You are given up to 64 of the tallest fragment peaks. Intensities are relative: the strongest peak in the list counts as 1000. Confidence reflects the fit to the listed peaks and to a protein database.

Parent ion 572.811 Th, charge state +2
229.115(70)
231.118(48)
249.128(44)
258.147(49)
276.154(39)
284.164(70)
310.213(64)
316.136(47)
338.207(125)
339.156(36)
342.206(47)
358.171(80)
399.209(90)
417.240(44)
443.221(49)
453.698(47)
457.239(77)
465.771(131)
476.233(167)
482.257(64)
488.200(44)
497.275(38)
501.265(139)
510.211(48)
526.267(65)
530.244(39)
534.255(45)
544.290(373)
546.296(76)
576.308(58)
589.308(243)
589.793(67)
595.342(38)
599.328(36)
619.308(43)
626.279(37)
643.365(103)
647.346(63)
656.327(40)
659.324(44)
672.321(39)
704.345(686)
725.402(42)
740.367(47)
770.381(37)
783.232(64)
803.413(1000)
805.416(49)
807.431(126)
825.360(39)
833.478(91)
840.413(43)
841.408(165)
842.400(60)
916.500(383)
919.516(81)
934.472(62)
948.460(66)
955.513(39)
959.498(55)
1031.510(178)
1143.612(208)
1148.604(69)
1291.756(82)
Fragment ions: y2 at 276.15, y4 at 476.23, y5 at 589.31, y6 at 704.35, y7 at 803.41, y8 at 916.50, b2 at 229.12, b3 at 342.21, y2-H2O at 258.15
Potential peptides:
  DLIVDIAEEK (confidence 0.99)
Intensity explained: 40%; Bonds covered: 6 of 9; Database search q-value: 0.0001; Protein: Putative aminopeptidase FrvX (SAMN05444388_1213, A0A1M5VX48); Location: 278-287; Species: Flavobacterium johnsoniae; Observed mass: 1143.607 Da

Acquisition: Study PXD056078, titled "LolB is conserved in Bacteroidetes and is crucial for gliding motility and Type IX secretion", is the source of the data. In terms of species, the sample is from Flavobacterium johnsoniae. Protease for the digest: trypsin. Instrument | timsTOF Pro.